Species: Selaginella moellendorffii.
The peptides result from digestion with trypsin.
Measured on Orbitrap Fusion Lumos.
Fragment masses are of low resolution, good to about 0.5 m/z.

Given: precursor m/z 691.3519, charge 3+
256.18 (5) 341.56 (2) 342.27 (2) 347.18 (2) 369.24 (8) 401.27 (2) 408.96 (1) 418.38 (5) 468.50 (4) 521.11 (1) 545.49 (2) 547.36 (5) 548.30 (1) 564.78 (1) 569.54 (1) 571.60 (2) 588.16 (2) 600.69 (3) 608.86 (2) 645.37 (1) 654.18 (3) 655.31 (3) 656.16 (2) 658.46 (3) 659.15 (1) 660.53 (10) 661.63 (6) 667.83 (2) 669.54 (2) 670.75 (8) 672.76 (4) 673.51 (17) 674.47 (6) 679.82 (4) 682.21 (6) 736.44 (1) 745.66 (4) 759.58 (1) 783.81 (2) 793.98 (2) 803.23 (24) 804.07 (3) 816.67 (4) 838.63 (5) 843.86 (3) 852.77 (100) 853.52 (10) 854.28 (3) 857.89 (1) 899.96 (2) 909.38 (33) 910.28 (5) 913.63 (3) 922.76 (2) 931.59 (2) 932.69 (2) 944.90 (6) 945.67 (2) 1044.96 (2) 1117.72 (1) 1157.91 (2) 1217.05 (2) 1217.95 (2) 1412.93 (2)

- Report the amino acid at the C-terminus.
  Lysine [K].

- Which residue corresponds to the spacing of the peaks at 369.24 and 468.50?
  The spacing of 99.26 matches valine (V), whose residue mass is 99.07.

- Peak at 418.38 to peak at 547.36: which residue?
  The gap comes to 128.98. The residue that fits is glutamate (E), residue mass 129.04.

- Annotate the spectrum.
  347.18 = y3 +AEK, 418.38 = y4 +A, 547.36 = y5 +E, 660.53 = y6 +L, 816.67 = y8 +GV, 658.46 = y13^2, 745.66 = y15^2 +SS, 803.23 = y16^2 +D, 852.77 = y17^2 +V, 909.38 = y18^2 +I, 944.90 = y19^2 +A, 256.18 = b3 +(+42.01)-AAA, 369.24 = b4 +I, 468.50 = b5 +V, 793.98 = y16-18^2, 838.63 = b9-18, 548.30 = y5 isotope

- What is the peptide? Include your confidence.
  (+42.01)-AAAIVDSSVGDLDGVLEAAEK 99%